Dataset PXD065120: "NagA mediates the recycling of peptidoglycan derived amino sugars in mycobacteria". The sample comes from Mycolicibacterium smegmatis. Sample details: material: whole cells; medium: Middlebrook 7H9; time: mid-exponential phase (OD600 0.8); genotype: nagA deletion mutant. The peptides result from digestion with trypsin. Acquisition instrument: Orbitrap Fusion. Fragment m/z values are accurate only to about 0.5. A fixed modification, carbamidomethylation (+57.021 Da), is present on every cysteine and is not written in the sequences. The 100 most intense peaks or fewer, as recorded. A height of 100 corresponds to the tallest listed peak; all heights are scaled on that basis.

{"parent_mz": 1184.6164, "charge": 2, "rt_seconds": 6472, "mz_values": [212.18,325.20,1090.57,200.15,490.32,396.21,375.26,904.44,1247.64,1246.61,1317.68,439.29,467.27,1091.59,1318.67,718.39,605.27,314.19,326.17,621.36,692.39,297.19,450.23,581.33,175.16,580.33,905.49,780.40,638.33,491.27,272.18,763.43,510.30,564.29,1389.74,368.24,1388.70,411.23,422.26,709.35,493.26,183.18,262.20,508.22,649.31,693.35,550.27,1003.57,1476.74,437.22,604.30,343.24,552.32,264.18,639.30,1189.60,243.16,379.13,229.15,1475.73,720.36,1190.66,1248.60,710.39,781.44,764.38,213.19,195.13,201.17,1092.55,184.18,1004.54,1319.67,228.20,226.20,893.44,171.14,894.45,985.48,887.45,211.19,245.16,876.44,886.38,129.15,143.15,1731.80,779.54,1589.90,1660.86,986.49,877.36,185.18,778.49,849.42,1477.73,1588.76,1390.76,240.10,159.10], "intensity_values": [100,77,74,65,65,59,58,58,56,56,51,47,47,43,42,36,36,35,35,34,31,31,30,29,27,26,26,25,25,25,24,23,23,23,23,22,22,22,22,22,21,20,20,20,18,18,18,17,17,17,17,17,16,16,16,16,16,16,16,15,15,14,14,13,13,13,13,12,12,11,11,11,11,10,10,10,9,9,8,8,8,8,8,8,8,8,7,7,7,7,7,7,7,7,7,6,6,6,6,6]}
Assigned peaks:
y1 +R: 175.16
y2 +S: 262.20
y3 +L: 375.26
y4 +D: 490.32
y5 +D: 605.27
y6 +L: 718.39
y7 +W: 904.44
y8 +V: 1003.57
y9 +S: 1090.57
y10 +V: 1189.60
y11 +G: 1246.61
y12 +A: 1317.68
y13 +A: 1388.70
y14 +S: 1475.73
y15 +L: 1588.76
b2 +AQ: 200.15
b3 +N: 314.19
b4 +P: 411.23
b6 +NL: 638.33
b7 +A: 709.35
b8 +A: 780.40
b9 +L: 893.44
y2-NH3: 245.16
y7-H2O: 886.38
y7-NH3: 887.45
y8-H2O: 985.48
b2-NH3: 183.18
b3-NH3: 297.19
b5-NH3: 508.22
b6-NH3: 621.36
b7-NH3: 692.39
b8-NH3: 763.43
b9-NH3: 876.44
immonium W: 159.10
y4 isotope: 491.27
b7-NH3 isotope: 693.35
b8-NH3 isotope: 764.38
b8 isotope: 781.44
y7 isotope: 905.49
y8 isotope: 1004.54
y9 isotope: 1091.59
y10 isotope: 1190.66
y12 isotope: 1318.67
y13 isotope: 1389.74
y14 isotope: 1476.74
y15 isotope: 1589.90
Candidate peptides:
1) AQNPNLAALSAAGVSVWLDDLSR (99%)
Modifications: none
Molecular formula: C103H166N30O34
Error: -0.0 ppm
Intensity explained: 53%
Measured neutral mass: 2367.218 Da
Order not fixed by the main ion series: A1-Q2, N5-L6